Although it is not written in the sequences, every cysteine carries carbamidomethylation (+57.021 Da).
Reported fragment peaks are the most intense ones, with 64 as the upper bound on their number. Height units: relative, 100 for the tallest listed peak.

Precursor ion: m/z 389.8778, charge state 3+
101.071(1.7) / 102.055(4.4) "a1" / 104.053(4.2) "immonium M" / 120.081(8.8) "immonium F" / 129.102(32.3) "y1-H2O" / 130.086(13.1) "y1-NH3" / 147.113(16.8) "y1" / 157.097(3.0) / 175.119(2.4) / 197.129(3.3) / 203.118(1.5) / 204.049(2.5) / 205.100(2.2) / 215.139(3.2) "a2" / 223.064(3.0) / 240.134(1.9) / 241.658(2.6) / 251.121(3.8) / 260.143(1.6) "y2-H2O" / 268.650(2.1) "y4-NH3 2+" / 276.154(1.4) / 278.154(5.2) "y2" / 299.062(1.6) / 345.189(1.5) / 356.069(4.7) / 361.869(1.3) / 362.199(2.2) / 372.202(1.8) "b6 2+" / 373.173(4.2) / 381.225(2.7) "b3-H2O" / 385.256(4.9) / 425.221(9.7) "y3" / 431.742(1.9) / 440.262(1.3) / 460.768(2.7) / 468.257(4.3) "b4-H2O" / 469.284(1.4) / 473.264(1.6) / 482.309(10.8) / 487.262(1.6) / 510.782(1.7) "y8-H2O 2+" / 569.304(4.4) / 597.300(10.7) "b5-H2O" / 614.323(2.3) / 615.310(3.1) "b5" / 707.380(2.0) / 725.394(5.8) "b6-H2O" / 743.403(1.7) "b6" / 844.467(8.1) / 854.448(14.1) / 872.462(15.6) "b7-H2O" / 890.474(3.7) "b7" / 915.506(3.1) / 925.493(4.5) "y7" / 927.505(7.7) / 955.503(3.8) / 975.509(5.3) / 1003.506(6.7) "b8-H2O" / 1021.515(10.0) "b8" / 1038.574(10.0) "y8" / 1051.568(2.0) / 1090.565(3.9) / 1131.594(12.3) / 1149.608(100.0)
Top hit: ELRSEKFMK
Confidence: confident
Molecular formula: C51H86N14O15S; Theoretical neutral mass: 1166.6118 Da; Error: -0.2 ppm; Bond coverage: 6 of 8; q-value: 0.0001; Taxon: Escherichia coli

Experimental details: The sample comes from Escherichia coli. Minicells purified and lysed; anti-GFP pull-down of MS2-GFP-bound mRNA-protein complexes; on-bead trypsin digestion, C18 stage tips; nano-UPLC (Easy-nLC1000) 240-min gradient on Q Exactive Plus, HCD; MaxQuant/Perseus analysis. The sample: strain: chi1488 (minicell-producing); material: minicells (cell poles); extract: anti-GFP pull-down of MS2-GFP-bound RNA, on-bead tryptic digest. The peptides result from digestion with trypsin. The experiment used Q Exactive Plus as its mass spectrometer. Note that fragments of known charge are reported as if singly charged.